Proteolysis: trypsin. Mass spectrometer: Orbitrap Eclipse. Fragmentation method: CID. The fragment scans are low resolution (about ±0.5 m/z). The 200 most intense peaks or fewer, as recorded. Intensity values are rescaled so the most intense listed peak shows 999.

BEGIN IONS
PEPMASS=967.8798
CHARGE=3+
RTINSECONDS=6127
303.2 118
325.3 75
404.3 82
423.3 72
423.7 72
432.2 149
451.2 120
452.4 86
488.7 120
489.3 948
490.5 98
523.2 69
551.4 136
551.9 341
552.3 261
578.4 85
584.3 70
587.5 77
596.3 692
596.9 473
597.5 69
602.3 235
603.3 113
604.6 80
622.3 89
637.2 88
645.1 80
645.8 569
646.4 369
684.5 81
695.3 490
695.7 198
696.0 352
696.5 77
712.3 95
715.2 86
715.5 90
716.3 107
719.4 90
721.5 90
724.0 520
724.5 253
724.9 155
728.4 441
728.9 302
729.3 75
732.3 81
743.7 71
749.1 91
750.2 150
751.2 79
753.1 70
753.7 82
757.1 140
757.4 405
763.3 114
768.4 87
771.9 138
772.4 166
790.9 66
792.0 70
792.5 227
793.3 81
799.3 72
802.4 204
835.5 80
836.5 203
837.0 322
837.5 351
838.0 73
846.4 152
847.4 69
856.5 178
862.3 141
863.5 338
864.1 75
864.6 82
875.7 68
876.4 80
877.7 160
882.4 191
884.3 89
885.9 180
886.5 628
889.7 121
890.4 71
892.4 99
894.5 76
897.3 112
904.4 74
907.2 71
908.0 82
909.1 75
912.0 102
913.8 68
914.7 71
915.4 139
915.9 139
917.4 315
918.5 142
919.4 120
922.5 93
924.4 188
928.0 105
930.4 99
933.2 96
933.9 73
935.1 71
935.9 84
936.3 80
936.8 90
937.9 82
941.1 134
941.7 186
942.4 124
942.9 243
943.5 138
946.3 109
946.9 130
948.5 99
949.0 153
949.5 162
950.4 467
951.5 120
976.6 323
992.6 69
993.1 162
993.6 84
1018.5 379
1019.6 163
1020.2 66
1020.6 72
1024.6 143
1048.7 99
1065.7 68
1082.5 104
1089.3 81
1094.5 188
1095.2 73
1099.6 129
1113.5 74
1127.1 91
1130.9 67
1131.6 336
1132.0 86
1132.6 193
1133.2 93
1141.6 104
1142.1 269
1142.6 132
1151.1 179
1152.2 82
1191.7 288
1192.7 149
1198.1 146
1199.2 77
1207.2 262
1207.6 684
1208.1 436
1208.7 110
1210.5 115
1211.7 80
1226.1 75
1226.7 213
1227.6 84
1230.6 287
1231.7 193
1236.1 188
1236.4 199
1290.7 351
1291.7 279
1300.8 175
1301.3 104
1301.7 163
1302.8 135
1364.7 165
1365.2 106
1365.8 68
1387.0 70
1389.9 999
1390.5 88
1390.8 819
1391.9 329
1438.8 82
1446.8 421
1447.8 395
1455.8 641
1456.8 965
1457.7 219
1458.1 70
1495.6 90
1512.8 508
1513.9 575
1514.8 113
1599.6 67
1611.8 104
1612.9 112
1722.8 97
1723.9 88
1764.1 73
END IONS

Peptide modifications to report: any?
Yes. To report: a TMTpro tag on the N-terminus.

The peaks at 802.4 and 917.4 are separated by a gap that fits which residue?
The spacing of 115.0 matches aspartate (D), whose residue mass is 115.0.

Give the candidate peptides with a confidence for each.
(+304.21)-VTGSTILSGAVVGPGAVITDSLIGEGAR
Confidence: 0.99

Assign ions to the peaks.
1389.9 -> b12; 489.3 -> y5; 1207.6 -> b23 2+; 1455.8 -> y15; 886.5 -> b17 2+; 1513.9 -> y16 isotope; 1512.8 -> y16; 728.4 -> y15 2+; 1446.8 -> b13; 1447.8 -> b13 isotope; 1018.5 -> y10; 1290.7 -> b11; 863.5 -> b6; 1131.6 -> y11; 976.6 -> b7; 837.0 -> b16 2+; 917.4 -> y9; 1191.7 -> b10; 1230.6 -> y12; 1291.7 -> b11 isotope; 602.3 -> y6; 802.4 -> y8; 1231.7 -> y12 isotope; 772.4 -> b14 2+; 1019.6 -> y10 isotope; 1301.7 -> y13; 993.1 -> b19 2+; 432.2 -> y4; 1192.7 -> b10 isotope; 918.5 -> y9 isotope; 757.1 -> y16 2+; 1302.8 -> y13 isotope; 303.2 -> y3; 603.3 -> y6 isotope; 1612.9 -> y17 isotope; 1611.8 -> y17; 1127.1 -> y24 2+; 715.5 -> y7; 404.3 -> b1; 835.5 -> a6; 1113.5 -> y11-H2O; 1764.1 -> y19-H2O; 584.3 -> y6-H2O; 792.0 -> b15-H2O 2+; 1020.2 -> y22 2+

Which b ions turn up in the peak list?
b1, b6, b7, b10, b11, b12, b13, b14, b16, b17, b19 and b23.

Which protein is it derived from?
N-acetylglucosamine-1-phosphate uridyltransferase / Glucosamine-1-phosphate N-acetyltransferase (KY5_3204c, A0A291Q9B9), residues 286 to 313.

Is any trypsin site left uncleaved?
It has none.